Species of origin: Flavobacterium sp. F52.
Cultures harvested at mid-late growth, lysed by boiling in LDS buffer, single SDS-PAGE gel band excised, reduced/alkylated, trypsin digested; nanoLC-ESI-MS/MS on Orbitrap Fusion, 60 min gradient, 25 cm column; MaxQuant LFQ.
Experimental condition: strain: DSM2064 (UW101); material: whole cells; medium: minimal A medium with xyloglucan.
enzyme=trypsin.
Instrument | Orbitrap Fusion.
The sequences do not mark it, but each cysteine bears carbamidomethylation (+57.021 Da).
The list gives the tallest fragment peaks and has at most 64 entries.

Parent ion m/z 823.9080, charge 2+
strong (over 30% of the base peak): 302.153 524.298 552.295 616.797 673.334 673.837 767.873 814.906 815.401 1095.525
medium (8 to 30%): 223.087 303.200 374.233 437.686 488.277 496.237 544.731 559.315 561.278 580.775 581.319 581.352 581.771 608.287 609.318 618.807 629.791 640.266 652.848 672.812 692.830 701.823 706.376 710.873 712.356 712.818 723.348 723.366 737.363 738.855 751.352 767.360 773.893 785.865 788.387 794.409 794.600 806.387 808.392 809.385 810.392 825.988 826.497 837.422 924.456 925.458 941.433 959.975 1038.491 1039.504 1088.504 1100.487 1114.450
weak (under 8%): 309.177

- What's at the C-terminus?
  Lysine, K.

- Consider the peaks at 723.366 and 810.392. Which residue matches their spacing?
  It works out to 87.026, which fits serine (S) (residue mass 87.032).

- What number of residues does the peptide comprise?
  Residue count: 16.

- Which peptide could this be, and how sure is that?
  IGMLHGNSMFANAGVK
Match probability: 99%

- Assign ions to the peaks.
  {"b3": 302.153, "y3": 303.200, "y4": 374.233, "y5": 488.277, "a5": 524.298, "b5": 552.295, "y6": 559.315, "a6": 581.319, "y12-NH3++": 608.287, "b6": 609.318, "y12++": 616.797, "b13++": 672.812, "y13++": 673.334, "y13++ iso1": 673.837, "y7": 706.376, "b7": 723.366, "y14++": 738.855, "y15++": 767.360, "b8": 810.392, "precursor-H2O++": 814.906, "precursor-NH3++": 815.401, "y8": 837.422, "y9": 924.456, "y9 iso1": 925.458, "b9": 941.433, "y10": 1038.491, "b10": 1088.504, "y11": 1095.525}